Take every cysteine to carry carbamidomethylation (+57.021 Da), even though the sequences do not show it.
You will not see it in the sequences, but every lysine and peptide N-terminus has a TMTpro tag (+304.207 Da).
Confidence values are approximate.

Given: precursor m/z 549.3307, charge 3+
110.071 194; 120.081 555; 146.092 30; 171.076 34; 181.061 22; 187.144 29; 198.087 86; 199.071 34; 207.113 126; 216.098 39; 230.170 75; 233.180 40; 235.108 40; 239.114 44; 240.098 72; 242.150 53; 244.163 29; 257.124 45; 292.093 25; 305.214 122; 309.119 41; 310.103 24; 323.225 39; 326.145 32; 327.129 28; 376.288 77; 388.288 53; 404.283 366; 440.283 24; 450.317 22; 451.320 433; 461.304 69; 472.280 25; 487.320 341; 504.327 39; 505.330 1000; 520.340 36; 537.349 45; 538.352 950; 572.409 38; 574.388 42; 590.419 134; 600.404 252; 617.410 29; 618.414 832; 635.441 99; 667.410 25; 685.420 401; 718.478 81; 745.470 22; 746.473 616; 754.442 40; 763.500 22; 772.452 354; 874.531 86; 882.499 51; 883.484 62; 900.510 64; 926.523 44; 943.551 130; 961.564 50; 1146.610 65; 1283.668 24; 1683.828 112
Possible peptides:
  VTLQQSFSK [99%]
Modifications: only the fixed ones | Formula: C62[13C]14H126N14[15N]4O21 | Explained intensity: 83% | Backbone bonds with an ion: 8 of 8 | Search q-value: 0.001 | Protein: Disco-interacting protein 2 homolog B (Dip2b, A0ABK0M0J6) | Residues: 1334-1342 | Protein's organism: Rattus norvegicus | Measured neutral mass: 1644.970 Da | Order not shown by the fragments: none
Peak labels: 451.32 is y1 | 538.35 is y2 | 685.42 is y3 | 772.45 is y4 | 900.51 is y5 | 404.28 is b1 | 505.33 is b2 | 618.41 is b3 | 746.47 is b4 | 874.53 is b5 | 961.56 is b6 | 520.34 is y2-H2O | 667.41 is y3-H2O | 754.44 is y4-H2O | 882.50 is y5-H2O | 883.48 is y5-NH3 | 487.32 is b2-H2O | 600.40 is b3-H2O | 943.55 is b6-H2O | 376.29 is a1 | 590.42 is a3 | 718.48 is a4 | 198.09 is int(QS-H2O) | 207.11 is int(SF-CO) | 216.10 is int(QS) | 235.11 is int(SF) | 242.15 is int(LQ) | 257.12 is int(QQ) | 120.08 is imm. F | 305.21 is cleaved tag

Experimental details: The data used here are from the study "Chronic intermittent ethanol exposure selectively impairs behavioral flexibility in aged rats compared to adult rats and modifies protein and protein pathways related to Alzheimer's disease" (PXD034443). Material from Rattus norvegicus was analysed. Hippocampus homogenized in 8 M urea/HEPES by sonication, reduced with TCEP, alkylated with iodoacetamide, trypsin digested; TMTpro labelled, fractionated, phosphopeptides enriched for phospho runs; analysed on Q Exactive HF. Recorded for this sample: material: hippocampus; time: young adult (8 weeks old at start); tmt mix: ethanol gavage and water gavage rats; fraction: 15. Peptides were produced with trypsin as the protease. Data acquired on Q Exactive HF.